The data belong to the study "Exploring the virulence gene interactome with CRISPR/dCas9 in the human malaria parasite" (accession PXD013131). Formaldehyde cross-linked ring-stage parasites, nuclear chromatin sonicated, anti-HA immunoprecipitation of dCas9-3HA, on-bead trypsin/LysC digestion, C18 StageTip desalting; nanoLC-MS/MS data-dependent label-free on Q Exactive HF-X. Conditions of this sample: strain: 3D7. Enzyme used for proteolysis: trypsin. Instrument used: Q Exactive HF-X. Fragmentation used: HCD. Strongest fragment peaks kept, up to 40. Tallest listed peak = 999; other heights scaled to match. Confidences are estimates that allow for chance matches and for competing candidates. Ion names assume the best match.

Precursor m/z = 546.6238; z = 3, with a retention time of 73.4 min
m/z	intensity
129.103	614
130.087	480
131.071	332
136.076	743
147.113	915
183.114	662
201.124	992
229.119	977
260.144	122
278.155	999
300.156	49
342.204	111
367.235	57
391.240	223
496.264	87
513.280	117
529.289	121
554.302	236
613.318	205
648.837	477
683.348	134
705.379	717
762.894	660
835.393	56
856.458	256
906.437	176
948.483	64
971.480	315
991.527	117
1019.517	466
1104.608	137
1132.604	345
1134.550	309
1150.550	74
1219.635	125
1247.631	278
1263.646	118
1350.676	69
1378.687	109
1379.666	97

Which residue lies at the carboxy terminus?
Lysine (K).

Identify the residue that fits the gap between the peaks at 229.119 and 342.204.
The match is leucine or isoleucine (L/I): gap 113.085, residue mass 113.084.

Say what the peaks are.
147.113 = y1 +K, 278.155 = y2 +M, 391.240 = y3 +L, 554.302 = y4 +Y, 683.348 = y5 +E, 613.318 = y10^2, 648.837 = y11^2 +A, 705.379 = y12^2 +L, 762.894 = y13^2 +D, 229.119 = b2 +LD, 342.204 = b3 +L, 1247.631 = b11, 129.103 = y1-18, 130.087 = y1-17, 260.144 = y2-18, 201.124 = a2, 1219.635 = a11, 300.156 = internal DLA, 136.076 = imm Y

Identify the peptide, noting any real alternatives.
LDLAGRDLTEYLMK
Match probability: 99%

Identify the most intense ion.
m/z 278.155 = y2; the last 2 residues (MK), charge 1+.

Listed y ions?
y1, y2, y3, y4, y5, y10, y11, y12 and y13.

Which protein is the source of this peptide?
Actin-1 (ACT1, Q8I4X0), residues 179 to 192.

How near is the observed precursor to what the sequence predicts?
Compared with the calculated m/z (546.6238), the error amounts to +0.1 ppm.